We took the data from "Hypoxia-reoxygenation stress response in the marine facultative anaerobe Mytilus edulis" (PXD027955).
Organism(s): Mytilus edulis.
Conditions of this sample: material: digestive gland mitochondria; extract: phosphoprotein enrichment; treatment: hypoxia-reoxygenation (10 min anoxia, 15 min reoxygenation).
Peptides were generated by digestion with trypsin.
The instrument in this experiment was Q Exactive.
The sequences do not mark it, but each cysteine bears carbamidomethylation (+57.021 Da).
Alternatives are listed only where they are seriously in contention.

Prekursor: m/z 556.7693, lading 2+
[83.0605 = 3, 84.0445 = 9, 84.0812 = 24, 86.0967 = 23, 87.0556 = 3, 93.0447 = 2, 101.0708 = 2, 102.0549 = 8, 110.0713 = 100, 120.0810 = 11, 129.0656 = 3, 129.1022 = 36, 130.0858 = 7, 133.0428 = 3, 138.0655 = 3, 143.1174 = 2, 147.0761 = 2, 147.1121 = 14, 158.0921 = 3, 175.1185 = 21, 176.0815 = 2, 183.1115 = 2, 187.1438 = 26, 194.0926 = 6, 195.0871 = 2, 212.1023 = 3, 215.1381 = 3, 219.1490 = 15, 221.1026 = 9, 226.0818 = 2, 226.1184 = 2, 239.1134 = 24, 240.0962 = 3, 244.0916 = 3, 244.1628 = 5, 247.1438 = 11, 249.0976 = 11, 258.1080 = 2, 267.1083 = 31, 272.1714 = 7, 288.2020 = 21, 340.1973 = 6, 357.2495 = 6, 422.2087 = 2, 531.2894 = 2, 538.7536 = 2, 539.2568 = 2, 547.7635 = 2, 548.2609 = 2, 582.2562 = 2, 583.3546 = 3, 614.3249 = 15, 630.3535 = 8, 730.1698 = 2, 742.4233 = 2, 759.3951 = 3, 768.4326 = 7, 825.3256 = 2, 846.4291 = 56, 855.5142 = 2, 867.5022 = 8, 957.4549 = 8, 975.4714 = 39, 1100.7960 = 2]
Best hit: HESEVNELR
Estimated confidence: 0.99
Mods: none | Intensity explained: 59% | Bond coverage: 7 of 8 | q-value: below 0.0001
Interpreted peaks:
| m/z | ion |
|---|---|
| 84.0445 | E-H2O immonium |
| 86.0967 | L/I immonium |
| 87.0556 | N immonium |
| 102.0549 | E immonium |
| 110.0713 | H immonium |
| 158.0921 | y1-NH3 |
| 175.1185 | y1 |
| 226.0818 | internal-NE-H2O |
| 239.1134 | a2 |
| 244.0916 | internal-NE |
| 249.0976 | b2-H2O |
| 267.1083 | b2 |
| 288.2020 | y2 |
| 531.2894 | y4 |
| 547.7635 | prec-H2O 2+ |
| 548.2609 | prec-NH3 2+ |
| 582.2562 | b5 |
| 630.3535 | y5 |
| 759.3951 | y6 |
| 825.3256 | b7 |
| 846.4291 | y7 |
| 957.4549 | y8-H2O |
| 975.4714 | y8 |